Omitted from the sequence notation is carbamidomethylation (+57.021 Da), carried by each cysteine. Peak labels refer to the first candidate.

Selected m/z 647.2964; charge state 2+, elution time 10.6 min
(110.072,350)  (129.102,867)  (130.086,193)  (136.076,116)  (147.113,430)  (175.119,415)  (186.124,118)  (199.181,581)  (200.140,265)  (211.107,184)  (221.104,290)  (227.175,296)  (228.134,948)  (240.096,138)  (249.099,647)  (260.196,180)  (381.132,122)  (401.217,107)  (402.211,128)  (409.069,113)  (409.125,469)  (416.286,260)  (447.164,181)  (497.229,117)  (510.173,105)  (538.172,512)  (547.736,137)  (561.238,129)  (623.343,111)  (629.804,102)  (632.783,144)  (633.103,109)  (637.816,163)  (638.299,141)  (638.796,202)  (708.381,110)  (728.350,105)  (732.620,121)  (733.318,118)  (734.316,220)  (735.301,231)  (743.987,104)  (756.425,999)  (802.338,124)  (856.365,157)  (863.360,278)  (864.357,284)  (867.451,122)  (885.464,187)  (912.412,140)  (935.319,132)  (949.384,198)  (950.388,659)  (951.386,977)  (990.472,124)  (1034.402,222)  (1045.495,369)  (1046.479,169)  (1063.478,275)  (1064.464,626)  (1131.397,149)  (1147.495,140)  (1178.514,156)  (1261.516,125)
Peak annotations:
mz,ion
756.425,y7
129.102,y1-H2O
249.099,b2
538.172,b4
409.125,b3
147.113,y1
1045.495,y9
110.072,H immonium
221.104,a2
416.286,y4
1034.402,b9
638.796,parent-NH3++
130.086,y1-NH3
885.464,y8
260.196,y2
638.299,parent-H2O++
1147.495,b10
935.319,b8
381.132,a3
867.451,y8-H2O
510.173,a4
Matches:
* [-17.0265]-QHCEPQDGVIK - firm
Elemental formula: C54H84N16O19S | Calculated mass: 1292.5819 Da | Error: -2.8 ppm | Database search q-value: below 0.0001 | Measured neutral mass: 1292.578 Da | Stretches of unproven order: Q1-H2, P5-D7

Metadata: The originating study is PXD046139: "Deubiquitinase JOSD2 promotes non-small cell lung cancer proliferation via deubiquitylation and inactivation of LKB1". The sample under study is from Homo sapiens. Digest: trypsin. Instrument used: Q Exactive Plus. Fragmentation used: HCD.